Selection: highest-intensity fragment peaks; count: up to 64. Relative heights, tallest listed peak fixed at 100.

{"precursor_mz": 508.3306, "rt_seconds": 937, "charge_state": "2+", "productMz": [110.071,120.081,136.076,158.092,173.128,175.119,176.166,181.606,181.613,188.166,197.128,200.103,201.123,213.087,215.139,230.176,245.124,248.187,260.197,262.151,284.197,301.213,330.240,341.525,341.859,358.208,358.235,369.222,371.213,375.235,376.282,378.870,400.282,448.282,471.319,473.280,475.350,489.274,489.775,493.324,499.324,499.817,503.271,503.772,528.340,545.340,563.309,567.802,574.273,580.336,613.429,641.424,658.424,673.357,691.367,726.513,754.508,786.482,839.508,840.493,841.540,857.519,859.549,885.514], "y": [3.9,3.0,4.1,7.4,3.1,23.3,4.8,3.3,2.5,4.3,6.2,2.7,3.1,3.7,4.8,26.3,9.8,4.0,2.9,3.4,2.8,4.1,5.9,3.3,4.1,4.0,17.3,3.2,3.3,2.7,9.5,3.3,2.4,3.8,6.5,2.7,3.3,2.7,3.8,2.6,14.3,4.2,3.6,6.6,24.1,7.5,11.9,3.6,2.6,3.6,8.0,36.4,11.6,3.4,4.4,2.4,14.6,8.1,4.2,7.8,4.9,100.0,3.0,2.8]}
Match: [+229.1629]-QLGLLSR
P(correct): 0.98
Monoisotopic mass: 1014.6389 Da
Mass error: +7.7 ppm
Matched intensity: 41%
Backbone bonds with an ion: 6 of 6
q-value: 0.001
From protein: Uronate isomerase (uxaC, Q8XAI7)
Position in protein: 399-405
Taxon: Escherichia coli
Observed mass: 1014.647 Da
Residues the ladder does not order: none
Peak labels:
m/z 158.092: y1-NH3
m/z 175.119: y1
m/z 245.124: y2-NH3
m/z 262.151: y2
m/z 284.197: int(LGL)
m/z 330.240: a1
m/z 358.208: y3-NH3
m/z 358.235: b1
m/z 375.235: y3
m/z 471.319: b2
m/z 499.324: parent-H2O++
m/z 499.817: parent-NH3++
m/z 528.340: b3
m/z 545.340: y5
m/z 613.429: a4
m/z 641.424: b4
m/z 658.424: y6
m/z 726.513: a5
m/z 754.508: b5
m/z 841.540: b6

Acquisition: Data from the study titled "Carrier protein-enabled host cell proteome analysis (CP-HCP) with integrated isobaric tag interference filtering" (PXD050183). Origin (species): Escherichia coli. Sample details: strain: DH5-alpha; material: cell lysate digest; medium: LB broth. Protease for the digest: trypsin. Instrument = Orbitrap Fusion; fragmentation = HCD.